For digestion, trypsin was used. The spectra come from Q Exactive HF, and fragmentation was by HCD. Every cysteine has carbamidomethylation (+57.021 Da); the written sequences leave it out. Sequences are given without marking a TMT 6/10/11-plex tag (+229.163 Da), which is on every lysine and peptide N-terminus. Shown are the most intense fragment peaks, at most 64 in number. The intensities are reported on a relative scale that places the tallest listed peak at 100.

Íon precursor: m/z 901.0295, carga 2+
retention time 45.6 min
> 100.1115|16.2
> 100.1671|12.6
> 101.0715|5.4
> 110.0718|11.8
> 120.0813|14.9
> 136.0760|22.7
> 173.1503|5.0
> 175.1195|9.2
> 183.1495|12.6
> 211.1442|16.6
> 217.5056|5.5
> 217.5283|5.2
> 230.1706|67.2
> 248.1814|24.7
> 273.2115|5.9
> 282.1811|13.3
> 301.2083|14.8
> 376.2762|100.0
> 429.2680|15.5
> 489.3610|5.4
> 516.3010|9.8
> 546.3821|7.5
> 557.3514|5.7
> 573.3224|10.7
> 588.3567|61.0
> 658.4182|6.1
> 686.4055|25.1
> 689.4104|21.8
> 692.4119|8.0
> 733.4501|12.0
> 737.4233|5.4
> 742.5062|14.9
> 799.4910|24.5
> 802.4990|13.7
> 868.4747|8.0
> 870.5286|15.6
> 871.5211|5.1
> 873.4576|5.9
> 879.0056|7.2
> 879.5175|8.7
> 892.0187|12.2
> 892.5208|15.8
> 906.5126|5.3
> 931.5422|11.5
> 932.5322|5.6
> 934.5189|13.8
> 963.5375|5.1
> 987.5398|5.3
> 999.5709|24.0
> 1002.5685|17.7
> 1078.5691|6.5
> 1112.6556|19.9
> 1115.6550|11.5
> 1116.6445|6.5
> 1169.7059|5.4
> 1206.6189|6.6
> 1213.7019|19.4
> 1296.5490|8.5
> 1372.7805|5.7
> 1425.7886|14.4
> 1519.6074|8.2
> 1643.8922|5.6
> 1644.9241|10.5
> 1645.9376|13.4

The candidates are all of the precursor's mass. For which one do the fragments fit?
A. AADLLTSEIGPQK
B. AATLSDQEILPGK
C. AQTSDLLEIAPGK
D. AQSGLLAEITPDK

Option: D; peptide: AQSGLLAEITPDK.

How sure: 99%
Identified fragments: 101.0715 is imm(Q) | 230.1706 is whole tag | 273.2115 is a1 | 301.2083 is b1 | 376.2762 is y1 | 429.2680 is b2 | 516.3010 is b3 | 573.3224 is b4 | 588.3567 is y3 | 686.4055 is b5 | 689.4104 is y4 | 799.4910 is b6 | 802.4990 is y5 | 870.5286 is b7 | 892.0187 is precursor-18^2 | 892.5208 is precursor-17^2 | 931.5422 is y6 | 999.5709 is b8 | 1002.5685 is y7 | 1112.6556 is b9 | 1115.6550 is y8 | 1213.7019 is b10 | 1372.7805 is y11 | 1425.7886 is b12